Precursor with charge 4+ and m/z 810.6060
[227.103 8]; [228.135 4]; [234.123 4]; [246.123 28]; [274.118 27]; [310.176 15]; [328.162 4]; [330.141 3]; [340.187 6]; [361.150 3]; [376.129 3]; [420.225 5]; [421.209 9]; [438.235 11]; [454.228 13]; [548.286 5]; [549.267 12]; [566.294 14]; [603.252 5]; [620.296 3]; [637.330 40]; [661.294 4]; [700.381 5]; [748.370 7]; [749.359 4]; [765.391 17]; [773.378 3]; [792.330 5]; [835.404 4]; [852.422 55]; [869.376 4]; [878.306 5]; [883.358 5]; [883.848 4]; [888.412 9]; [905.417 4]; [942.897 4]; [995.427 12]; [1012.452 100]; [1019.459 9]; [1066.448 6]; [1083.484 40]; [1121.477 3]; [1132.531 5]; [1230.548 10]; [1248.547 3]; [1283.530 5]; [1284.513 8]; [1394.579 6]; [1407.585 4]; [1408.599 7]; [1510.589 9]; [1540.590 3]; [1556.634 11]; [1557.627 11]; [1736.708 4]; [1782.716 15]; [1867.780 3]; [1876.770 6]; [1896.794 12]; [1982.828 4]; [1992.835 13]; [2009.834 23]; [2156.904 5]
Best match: SWSNQC(cam)DLMDRYPELNFAC(cam)SQAQQYK
Est. probability: 99%
Mods: carbamidomethylation on C6 and carbamidomethylation on C19 | Molecular formula: C138H203N39O46S3 | Error: +1.3 ppm | Matched intensity: 80% | Protein: Alpha-mannosidase (SMACR_00353, A0A8S8ZHH8) | Species: Sordaria macrospora | Observed mass: 3238.395 Da
Matched peaks: 227.10 (internal-PE), 228.14 (internal-LN), 246.12 (a2), 274.12 (b2), 310.18 (y2), 328.16 (internal-QAQ), 330.14 (internal-SNQ), 340.19 (internal-PEL), 361.15 (b3), 376.13 (internal-C(cam)SQ), 420.23 (y3-18), 421.21 (y3-17), 438.24 (y3), 454.23 (internal-PELN), 548.29 (y4-18), 549.27 (y4-17), 566.29 (y4), 603.25 (b5), 620.30 (y5-17), 637.33 (y5), 748.37 (y6-17), 765.39 (y6), 835.40 (y7-17), 852.42 (y7), 878.31 (b7), 883.36 (b14-17^2), 995.43 (y8-17), 1012.45 (y8), 1066.45 (y9-17), 1083.48 (y9), 1230.55 (y10), 1556.63 (b12), 1557.63 (b12 13C), 1782.72 (b14), 1992.84 (b16-17), 2009.83 (b16), 2156.90 (b17)

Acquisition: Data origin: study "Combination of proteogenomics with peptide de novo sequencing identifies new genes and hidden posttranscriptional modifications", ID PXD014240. The analysed material came from Sordaria macrospora. Experimental condition: strain: R19027 (wild type); genotype: wild type; genome: PRJNA391581; material: mycelium; time: 7 days; medium: BMM liquid medium; method: trypsin digestion, pH 8. The protein sample was treated with trypsin for digestion.